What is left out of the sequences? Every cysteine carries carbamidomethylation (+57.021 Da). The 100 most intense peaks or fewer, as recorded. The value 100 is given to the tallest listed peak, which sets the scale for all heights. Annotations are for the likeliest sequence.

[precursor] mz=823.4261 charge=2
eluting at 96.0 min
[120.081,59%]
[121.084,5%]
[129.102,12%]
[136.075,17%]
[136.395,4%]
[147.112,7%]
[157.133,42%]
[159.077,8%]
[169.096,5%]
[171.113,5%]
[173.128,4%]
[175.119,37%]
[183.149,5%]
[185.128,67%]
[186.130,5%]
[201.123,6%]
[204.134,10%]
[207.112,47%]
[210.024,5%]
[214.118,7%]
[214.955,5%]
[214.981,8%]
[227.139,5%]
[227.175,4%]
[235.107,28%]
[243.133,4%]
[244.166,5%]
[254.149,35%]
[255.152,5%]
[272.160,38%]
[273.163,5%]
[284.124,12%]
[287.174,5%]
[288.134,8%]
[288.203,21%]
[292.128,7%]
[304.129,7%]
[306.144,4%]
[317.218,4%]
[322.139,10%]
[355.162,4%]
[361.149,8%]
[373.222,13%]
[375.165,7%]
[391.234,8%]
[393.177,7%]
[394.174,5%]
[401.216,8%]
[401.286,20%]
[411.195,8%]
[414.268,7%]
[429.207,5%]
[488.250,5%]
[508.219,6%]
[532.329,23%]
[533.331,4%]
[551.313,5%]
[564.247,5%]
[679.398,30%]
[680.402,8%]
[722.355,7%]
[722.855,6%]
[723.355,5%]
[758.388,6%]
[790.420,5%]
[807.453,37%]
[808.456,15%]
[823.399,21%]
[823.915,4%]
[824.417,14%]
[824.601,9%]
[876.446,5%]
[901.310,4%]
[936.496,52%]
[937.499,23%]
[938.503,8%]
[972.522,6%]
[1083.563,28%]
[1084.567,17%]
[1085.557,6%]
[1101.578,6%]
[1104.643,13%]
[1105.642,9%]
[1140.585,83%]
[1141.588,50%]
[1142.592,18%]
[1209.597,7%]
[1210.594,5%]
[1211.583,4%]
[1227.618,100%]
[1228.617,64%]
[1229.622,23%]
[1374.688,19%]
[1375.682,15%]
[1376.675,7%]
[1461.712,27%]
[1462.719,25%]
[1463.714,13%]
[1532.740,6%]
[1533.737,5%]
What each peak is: [(175.119, "y1 +R"), (288.203, "y2 +L"), (401.286, "y3 +L"), (532.329, "y4 +M"), (679.398, "y5 +F"), (807.453, "y6 +Q"), (936.496, "y7 +E"), (1083.563, "y8 +F"), (1140.585, "y9 +G"), (1227.618, "y10 +S"), (1374.688, "y11 +F"), (1461.712, "y12 +S"), (185.128, "b2 +LA"), (272.160, "b3 +S"), (790.420, "y6-NH3"), (1209.597, "y10-H2O"), (722.355, "y12-H2O++"), (254.149, "b3-H2O"), (401.216, "b4-H2O"), (488.250, "b5-H2O"), (157.133, "a2"), (244.166, "a3"), (159.077, "int AS"), (207.112, "int SF-CO"), (227.175, "int LL"), (235.107, "int SF"), (288.134, "int ASF-H2O"), (292.128, "int FSG"), (304.129, "int SFS-H2O"), (306.144, "int ASF"), (322.139, "int SFS"), (393.177, "int ASFS"), (120.081, "immonium F"), (121.084, "immonium F M+1"), (186.130, "b2 M+1"), (255.152, "b3-H2O M+1"), (273.163, "b3 M+1"), (533.331, "y4 M+1"), (680.402, "y5 M+1"), (722.855, "y12-H2O++ M+1"), (723.355, "y12-H2O++ M+2"), (808.456, "y6 M+1"), (937.499, "y7 M+1"), (938.503, "y7 M+2"), (1084.567, "y8 M+1"), (1141.588, "y9 M+1"), (1142.592, "y9 M+2"), (1210.594, "y10-H2O M+1"), (1228.617, "y10 M+1"), (1229.622, "y10 M+2"), (1375.682, "y11 M+1"), (1376.675, "y11 M+2"), (1462.719, "y12 M+1"), (1463.714, "y12 M+2")]
Suggested sequence: LASFSGFEQFMLLR
Confidence in the match: confident, 99%
Other candidates: none found
Modifications: none
Chemical formula: C77H116N18O20S
Share of listed intensity explained: 79%
Cleavages seen: 12 of 13
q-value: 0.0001
Source protein: Antibiotic biosynthesis monooxygenase (Esi_0000_0313, D8LB88)
Measured neutral mass: 1644.838 Da

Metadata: Organism of origin: Ectocarpus siliculosus. Sample details: strain: Ec32; material: histones from isolated nuclei; extract: acid-extracted histones, SDS-PAGE gel band, protease digest. The proteins underwent trypsin digestion. These are HCD spectra acquired on Q Exactive HF-X.